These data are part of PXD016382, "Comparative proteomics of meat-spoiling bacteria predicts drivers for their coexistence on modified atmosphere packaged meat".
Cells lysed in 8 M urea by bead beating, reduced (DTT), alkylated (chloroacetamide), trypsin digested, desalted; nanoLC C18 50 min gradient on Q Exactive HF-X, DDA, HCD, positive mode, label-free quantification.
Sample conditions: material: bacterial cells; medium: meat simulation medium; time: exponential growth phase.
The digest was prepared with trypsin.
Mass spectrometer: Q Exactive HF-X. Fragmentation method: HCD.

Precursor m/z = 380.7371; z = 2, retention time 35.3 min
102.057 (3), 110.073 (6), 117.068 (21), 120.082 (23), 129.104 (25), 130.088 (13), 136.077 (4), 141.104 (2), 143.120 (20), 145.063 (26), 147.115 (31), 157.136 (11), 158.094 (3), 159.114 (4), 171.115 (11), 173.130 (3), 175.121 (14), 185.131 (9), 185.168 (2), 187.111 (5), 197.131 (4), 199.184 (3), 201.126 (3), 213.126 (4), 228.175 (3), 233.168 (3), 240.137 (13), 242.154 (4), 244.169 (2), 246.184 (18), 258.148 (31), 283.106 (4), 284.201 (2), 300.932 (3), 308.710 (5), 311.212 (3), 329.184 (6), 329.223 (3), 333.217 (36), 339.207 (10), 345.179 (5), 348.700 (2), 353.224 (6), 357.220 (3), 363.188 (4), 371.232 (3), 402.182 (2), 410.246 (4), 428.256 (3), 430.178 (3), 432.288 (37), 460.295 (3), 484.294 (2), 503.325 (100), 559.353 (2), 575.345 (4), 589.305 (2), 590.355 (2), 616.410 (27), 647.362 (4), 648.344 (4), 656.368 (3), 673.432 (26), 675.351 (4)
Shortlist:
#1 SGLAVSVK (confidence 99%)
Modifications: none
Monoisotopic mass: 759.4491 Da
Measured neutral mass: 759.460 Da
Order taken from the database: none
Matched peaks: 147.12: y1, 246.18: y2, 333.22: y3, 432.29: y4, 503.33: y5, 616.41: y6, 308.71: y6++, 673.43: y7, 145.06: b2, 258.15: b3, 329.18: b4, 428.26: b5, 129.10: y1-H2O, 130.09: y1-NH3, 228.18: y2-H2O, 240.14: b3-H2O, 410.25: b5-H2O, 117.07: a2, 143.12: int. GL-CO, 157.14: int. LA-CO, 159.11: int. VS-CO, 171.12: int. GL, 185.13: int. LA, 187.11: int. VS, 242.15: int. GLA, 284.20: int. LAV, 357.22: int. AVSV, 371.23: int. LAVS